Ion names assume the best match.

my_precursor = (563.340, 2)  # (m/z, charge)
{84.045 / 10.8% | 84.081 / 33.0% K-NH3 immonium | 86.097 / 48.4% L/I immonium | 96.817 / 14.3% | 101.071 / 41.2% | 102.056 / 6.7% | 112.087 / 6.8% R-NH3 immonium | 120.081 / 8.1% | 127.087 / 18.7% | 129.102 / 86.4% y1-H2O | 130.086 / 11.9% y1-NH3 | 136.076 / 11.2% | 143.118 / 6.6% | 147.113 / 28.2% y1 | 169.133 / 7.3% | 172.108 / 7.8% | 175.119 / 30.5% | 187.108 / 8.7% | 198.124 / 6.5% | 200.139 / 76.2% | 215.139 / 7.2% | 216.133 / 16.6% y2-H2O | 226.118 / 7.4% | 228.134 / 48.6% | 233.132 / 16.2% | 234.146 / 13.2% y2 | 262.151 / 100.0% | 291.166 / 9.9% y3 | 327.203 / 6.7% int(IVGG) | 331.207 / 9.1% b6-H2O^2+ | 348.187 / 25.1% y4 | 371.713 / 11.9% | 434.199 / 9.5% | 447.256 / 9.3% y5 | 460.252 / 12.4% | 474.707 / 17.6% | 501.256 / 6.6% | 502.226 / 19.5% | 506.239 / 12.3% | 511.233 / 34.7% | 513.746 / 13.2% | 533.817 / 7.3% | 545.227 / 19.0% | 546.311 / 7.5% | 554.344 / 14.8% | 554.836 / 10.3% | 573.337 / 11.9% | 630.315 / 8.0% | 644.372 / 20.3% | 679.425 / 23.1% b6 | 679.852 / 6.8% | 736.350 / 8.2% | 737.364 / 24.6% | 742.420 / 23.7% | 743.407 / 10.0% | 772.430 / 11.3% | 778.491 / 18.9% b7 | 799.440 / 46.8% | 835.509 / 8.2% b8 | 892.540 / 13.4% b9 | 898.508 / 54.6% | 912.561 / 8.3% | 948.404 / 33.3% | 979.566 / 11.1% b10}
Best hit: [Carbamidomethyl]-RPLAAIVGGSK (medium, 65%)

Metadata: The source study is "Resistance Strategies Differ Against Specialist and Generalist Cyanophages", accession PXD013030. Conditions of this sample: organism: Synechococcus; treatment: cyanophage infection. For digestion, trypsin was used. Instrument: Q Exactive, HCD.